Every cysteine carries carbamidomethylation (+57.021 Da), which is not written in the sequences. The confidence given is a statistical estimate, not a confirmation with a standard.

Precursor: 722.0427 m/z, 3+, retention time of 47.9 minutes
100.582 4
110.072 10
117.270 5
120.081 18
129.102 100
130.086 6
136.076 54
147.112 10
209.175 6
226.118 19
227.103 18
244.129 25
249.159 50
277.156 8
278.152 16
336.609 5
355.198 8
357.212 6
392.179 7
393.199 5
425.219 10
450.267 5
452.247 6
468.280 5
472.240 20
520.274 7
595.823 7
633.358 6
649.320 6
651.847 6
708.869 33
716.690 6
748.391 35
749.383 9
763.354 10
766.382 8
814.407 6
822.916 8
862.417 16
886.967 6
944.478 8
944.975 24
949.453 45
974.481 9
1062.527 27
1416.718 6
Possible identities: {"LYDKIDPEKLSVNSHFMK": 0.99}
PTMs: none
Molecular formula: C98H154N24O29S
Calculated monoisotopic mass: 2163.1034 Da
Precursor mass error: +1.3 ppm
Intensity explained: 87%
Backbone bonds with an ion: 14 of 17
Protein match: Acyl carrier protein, mitochondrial (NDUFAB1, O14561)
Position in protein: 89-106
Measured neutral mass: 2163.106 Da
Fragment annotation: 147.112 (y1+) | 278.152 (y2+) | 425.219 (y3+) | 649.320 (y5+) | 763.354 (y6+) | 862.417 (y7+) | 949.453 (y8+) | 1062.527 (y9+) | 595.823 (y10++) | 1416.718 (y12+) | 708.869 (y12++) | 766.382 (y13++) | 822.916 (y14++) | 886.967 (y15++) | 944.478 (y16++) | 277.156 (b2+) | 392.179 (b3+) | 520.274 (b4+) | 633.358 (b5+) | 748.391 (b6+) | 974.481 (b8+) | 651.847 (b11++) | 129.102 (y1-H2O+) | 130.086 (y1-NH3+) | 814.407 (y14-NH3++) | 249.159 (a2+) | 227.103 (internal-PE) | 244.129 (internal-DK) | 355.198 (internal-PEK) | 357.212 (internal-DKI) | 468.280 (internal-PEKL) | 472.240 (internal-DKID) | 110.072 (imm(H)) | 120.081 (imm(F)) | 136.076 (imm(Y))

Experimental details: Derived from Homo sapiens. The study asks whether proteolytic degradation of podocyte cytoskeletal proteins in kidneys donated after brain death relates to post-transplant graft dysfunction. Pooled donor kidney biopsies from suboptimal and good outcome groups were separated by SDS-PAGE, and gel lanes were cut into slices for protein topography and migration analysis (PROTOMAP). Each pool was run in two aliquot lanes. The sample: run type: fraction series; material: kidney cortex biopsy, pooled; fraction: gel slice 24. Digestion enzyme: trypsin. Spectrometer: Q Exactive HF.